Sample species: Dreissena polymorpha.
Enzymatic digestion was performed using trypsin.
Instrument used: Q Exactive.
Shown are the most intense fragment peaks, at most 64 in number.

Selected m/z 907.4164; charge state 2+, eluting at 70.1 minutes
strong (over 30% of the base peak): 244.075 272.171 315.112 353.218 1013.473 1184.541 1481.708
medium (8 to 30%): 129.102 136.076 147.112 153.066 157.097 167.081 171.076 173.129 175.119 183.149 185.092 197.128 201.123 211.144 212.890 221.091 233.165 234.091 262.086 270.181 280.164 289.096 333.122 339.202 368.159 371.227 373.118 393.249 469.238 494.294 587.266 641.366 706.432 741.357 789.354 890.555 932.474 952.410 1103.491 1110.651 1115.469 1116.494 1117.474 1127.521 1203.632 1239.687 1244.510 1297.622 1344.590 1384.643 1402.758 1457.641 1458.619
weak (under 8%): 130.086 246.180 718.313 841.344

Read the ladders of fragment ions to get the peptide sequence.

The precursor at m/z 907.4164, charge 2+, has a neutral mass of 1812.818 Da.

Take water plus a proton (19.018) as the start and read the y series from the C-terminus:
y1 147.112: +128.094 = K
y2 246.180: +99.068 = V
y3 393.249: +147.069 = F
y4 494.294: +101.045 = T
y5 641.366: +147.072 = F
y 1013.473: +372.107 = a stretch of undetermined residues
y 1127.521: +114.048 = N
y 1184.541: +57.020 = G
y 1297.622: +113.081 = L/I
y 1384.643: +87.021 = S
y 1481.708: +97.065 = P
Delta mass, final y ion to intact peptide (MH+): 332.12 = a stretch of undetermined residues

b ions, from the N-terminus, starting at a proton (1.007):
b2 262.086: +261.079 = perhaps C(+57.02) + T, or M(+15.99) + N (order unknown)
b3 333.122: +71.036 = A

The steps fix {261.079}APSLGN{372.107}FTFVK, where a mass stands for residues that they leave open. Leu and Ile weigh the same, so both are written L.

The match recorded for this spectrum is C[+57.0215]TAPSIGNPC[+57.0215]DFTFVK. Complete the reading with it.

C[+57.0215]T weighs 261.078, for the gap of 261.079.
PC[+57.0215]D weighs 372.110, for the gap of 372.107.
Whole peptide: calculated 1812.817 Da, measured 1812.818.

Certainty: firm, 99%
Marked peaks:
m/z 129.102: y(1)-H2O
m/z 130.086: y(1)-NH3
m/z 147.112: y(1)
m/z 234.091: a(2)
m/z 244.075: b(2)-H2O
m/z 246.180: y(2)
m/z 262.086: b(2)
m/z 315.112: b(3)-H2O
m/z 333.122: b(3)
m/z 373.118: int. PC[+57.0215]D
m/z 393.249: y(3)
m/z 469.238: int. PSIGN
m/z 494.294: y(4)
m/z 641.366: y(5)
m/z 741.357: y(13)^2+
m/z 1013.473: y(8)
m/z 1127.521: y(9)
m/z 1184.541: y(10)
m/z 1297.622: y(11)
m/z 1384.643: y(12)
m/z 1481.708: y(13)